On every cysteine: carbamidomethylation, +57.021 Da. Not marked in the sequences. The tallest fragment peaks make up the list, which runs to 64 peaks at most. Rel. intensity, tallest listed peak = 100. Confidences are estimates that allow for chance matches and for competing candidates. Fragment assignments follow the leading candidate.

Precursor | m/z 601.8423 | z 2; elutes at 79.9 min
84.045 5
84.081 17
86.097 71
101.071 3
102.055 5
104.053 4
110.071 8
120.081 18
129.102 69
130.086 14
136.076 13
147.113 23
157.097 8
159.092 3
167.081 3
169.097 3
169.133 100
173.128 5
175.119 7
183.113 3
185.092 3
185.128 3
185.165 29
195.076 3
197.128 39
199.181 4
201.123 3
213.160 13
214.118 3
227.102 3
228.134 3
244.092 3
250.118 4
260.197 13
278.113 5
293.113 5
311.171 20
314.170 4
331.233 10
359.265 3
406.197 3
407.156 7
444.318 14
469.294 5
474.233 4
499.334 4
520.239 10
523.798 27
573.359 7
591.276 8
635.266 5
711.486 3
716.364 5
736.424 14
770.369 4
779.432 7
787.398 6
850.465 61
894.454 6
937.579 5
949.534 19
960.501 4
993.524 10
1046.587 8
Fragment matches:
ion	m/z
E-H2O immonium	84.045
K-NH3 immonium	84.081
L/I immonium	86.097
E immonium	102.055
a2	129.102
y1-NH3	130.086
Y immonium	136.076
y1	147.113
b2	157.097
internal VP-CO	169.133
internal LA	185.128
internal VP	197.128
internal VN	214.118
internal NY-CO	250.118
y2	260.197
internal NY	278.113
internal YE	293.113
internal PVN	311.171
internal ELA	314.170
y3	331.233
internal YEL	406.197
internal NYE	407.156
y4	444.318
internal PVNY	474.233
internal NYEL	520.239
y9^2	523.798
y5	573.359
internal PVNYEL	716.364
y6	736.424
y7	850.465
y8	949.534
y9	1046.587
First choice: GVPVNYELALK, probability 99%
Modifications: none | Elemental formula: C56H91N13O16 | Monoisotopic mass: 1201.6707 Da | Explained intensity: 76% | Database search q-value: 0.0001 | Precursor neutral mass: 1201.670 Da | Order not fixed by the main ion series: G1-V2

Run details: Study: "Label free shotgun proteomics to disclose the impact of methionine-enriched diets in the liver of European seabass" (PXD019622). Derived from Dicentrarchus labrax. Experimental condition: material: liver; time: 85 days of feeding. The protease here was trypsin. Acquired on Q Exactive.